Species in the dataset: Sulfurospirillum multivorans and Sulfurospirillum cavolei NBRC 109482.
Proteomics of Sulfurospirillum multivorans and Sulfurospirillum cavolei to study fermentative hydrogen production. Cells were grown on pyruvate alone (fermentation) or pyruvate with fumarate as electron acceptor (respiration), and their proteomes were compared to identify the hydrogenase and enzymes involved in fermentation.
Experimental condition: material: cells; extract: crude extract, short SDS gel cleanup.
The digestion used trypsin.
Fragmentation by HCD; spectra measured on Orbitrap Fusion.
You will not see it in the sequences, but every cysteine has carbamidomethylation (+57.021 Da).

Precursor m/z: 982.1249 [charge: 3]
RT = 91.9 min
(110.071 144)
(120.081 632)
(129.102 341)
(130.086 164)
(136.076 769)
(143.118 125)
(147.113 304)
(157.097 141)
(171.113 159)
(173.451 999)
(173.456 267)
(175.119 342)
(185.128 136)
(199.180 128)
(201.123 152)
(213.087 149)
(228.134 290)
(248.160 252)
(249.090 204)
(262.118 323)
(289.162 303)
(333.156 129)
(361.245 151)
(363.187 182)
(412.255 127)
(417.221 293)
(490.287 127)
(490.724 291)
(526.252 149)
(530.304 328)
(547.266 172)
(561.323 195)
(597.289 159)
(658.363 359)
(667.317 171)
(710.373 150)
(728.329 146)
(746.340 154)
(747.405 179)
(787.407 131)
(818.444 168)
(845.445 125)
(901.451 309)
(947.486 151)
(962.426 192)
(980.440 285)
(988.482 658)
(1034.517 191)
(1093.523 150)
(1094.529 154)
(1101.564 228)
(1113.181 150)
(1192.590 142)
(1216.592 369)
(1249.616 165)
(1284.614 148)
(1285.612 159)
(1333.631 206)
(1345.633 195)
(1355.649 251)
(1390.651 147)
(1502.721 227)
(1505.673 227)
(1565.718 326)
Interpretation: YGVGVSVNIYGCGLDGPDSSEAWAELTK - very likely
PTMs: only the fixed ones
Monoisotopic mass: 2943.3597 Da
Error: -2.3 ppm
Intensity explained: 26%
Cleavages seen: 13 of 27
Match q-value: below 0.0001
Protein: Aldehyde oxidoreductase (SMUL_2101, A0AA86AMD8)
Neutral mass: 2943.353 Da
Order not fixed by the main ion series: Y1-G4, V5-L14, P17-S19
Ion assignments: y1 +K at 147.113, y2 +T at 248.160, y3 +L at 361.245, y4 +E at 490.287, y5 +A at 561.323, y6 +W at 747.405, y7 +A at 818.444, y8 +E at 947.486, y9 +S at 1034.517, y12 +PDS at 1333.631, y12^2 at 667.317, y13 +G at 1390.651, y14 +D at 1505.673, y24^2 at 1284.614, y1-H2O at 129.102, y1-NH3 at 130.086, Imm-Y at 136.076